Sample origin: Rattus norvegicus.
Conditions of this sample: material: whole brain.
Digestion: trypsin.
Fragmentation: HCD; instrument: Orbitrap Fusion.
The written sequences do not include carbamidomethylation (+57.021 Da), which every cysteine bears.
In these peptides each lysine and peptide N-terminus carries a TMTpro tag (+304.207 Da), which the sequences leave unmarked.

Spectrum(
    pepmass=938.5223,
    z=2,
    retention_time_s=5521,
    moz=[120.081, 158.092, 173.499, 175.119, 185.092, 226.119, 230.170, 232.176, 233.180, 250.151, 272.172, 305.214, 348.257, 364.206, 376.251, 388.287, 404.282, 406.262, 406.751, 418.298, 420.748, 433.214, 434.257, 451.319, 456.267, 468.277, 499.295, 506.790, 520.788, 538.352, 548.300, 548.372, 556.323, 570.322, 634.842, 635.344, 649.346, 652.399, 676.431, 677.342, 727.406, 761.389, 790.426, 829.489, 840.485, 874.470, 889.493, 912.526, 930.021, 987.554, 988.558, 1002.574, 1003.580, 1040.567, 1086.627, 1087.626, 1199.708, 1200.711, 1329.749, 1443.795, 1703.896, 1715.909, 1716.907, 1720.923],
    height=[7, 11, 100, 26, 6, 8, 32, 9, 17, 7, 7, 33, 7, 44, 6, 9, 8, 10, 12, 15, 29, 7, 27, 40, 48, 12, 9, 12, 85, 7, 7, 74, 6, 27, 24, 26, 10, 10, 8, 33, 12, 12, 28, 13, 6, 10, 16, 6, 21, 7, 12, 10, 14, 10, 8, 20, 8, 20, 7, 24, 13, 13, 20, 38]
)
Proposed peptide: ENEIVLLSGLASGNR (prob. 99%)
Chemical formula: C74[13C]7H139N21[15N]2O27
Monoisotopic mass: 1875.0386 Da
Precursor mass error: -4.6 ppm
Cleavages seen: 9 of 14
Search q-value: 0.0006
From protein: A-kinase anchor protein SPHKAP (Sphkap, P0C6C0)
Organism: Rattus norvegicus
Peaks accounted for: 158.092 is y1-NH3; 175.119 is y1; 305.214 is cleaved tag; 406.262 is a1; 433.214 is y4; 434.257 is b1; 548.300 is b2; 649.346 is a3; 677.342 is b3; 761.389 is y8; 790.426 is b4; 874.470 is y9; 889.493 is b5; 930.021 is precursor-NH3²⁺; 987.554 is y10; 1002.574 is b6; 1086.627 is y11; 1199.708 is y12